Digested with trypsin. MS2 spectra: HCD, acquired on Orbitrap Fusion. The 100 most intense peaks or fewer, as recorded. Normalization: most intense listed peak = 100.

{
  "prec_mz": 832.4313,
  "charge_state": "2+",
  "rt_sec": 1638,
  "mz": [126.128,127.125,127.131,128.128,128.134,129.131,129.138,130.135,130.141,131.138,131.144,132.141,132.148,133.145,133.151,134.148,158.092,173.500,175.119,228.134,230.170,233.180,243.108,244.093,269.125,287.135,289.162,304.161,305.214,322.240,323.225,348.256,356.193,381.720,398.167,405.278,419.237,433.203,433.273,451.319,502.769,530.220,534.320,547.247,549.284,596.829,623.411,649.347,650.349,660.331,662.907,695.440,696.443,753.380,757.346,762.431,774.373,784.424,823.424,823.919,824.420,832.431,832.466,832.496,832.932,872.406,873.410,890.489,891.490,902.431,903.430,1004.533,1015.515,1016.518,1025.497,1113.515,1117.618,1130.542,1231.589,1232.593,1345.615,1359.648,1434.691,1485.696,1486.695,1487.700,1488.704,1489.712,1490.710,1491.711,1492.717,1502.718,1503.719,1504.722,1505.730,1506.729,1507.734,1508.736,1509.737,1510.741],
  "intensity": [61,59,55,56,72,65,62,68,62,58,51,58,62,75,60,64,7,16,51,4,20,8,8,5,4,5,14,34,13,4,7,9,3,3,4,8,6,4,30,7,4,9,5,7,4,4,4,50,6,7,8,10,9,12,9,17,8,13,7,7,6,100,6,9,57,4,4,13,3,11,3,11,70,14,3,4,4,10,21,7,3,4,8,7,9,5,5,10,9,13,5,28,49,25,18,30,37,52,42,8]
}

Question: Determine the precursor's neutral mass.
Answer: 1662.848 Da, i.e. (m/z − 1.00728) × 2.

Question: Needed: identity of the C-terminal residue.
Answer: R, arginine.

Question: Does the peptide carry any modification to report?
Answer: Yes. To be listed: a TMTpro tag on the N-terminus.

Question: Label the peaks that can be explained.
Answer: 832.431 [prec++] | 133.145 [reporter] | 128.134 [reporter] | 1015.515 [y8+] | 130.135 [reporter] | 129.131 [reporter] | 134.148 [reporter] | 129.138 [reporter] | 130.141 [reporter] | 132.148 [reporter] | 126.128 [reporter] | 133.151 [reporter] | 127.125 [reporter] | 131.138 [reporter] | 132.141 [reporter] | 832.932 [prec++ isotope] | 128.128 [reporter] | 127.131 [reporter] | 131.144 [reporter] | 175.119 [y1+] | 649.347 [b3+] | 304.161 [y2+] | 433.273 [b1+] | 1231.589 [y10+] | 762.431 [b4+] | 1016.518 [y8+ isotope] | 890.489 [b5+] | 305.214 [whole tag] | 1004.533 [b6+] | 902.431 [y7+] | 1130.542 [y9+] | 530.220 [y4-NH3+] | 757.346 [y6-NH3+] | 405.278 [a1+] | 774.373 [y6+] | 243.108 [int(QN)] | 547.247 [y4+] | 660.331 [y5+] | 1232.593 [y10+ isotope] | 823.424 [prec-H2O++] | 158.092 [y1-NH3+] | 650.349 [b3+ isotope] | 534.320 [b2+] | 244.093 [int(NE)] | 287.135 [y2-NH3+] | 1117.618 [b7+] | 1113.515 [y9-NH3+] | 228.134 [int(NL)] | 433.203 [y3+] | 356.193 [int(IQN)] | 903.430 [y7+ isotope] | 891.490 [b5+ isotope]

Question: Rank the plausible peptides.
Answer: [TMTpro]-QTDIQNLNEER [confident, 99%]

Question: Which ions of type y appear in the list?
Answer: y1, y2, y3, y4, y5, y6, y7, y8, y9 and y10.

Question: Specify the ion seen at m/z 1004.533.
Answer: The peak at m/z 1004.533 comes from b6+, that is, the first 6 residues (QTDIQN), charge 1+.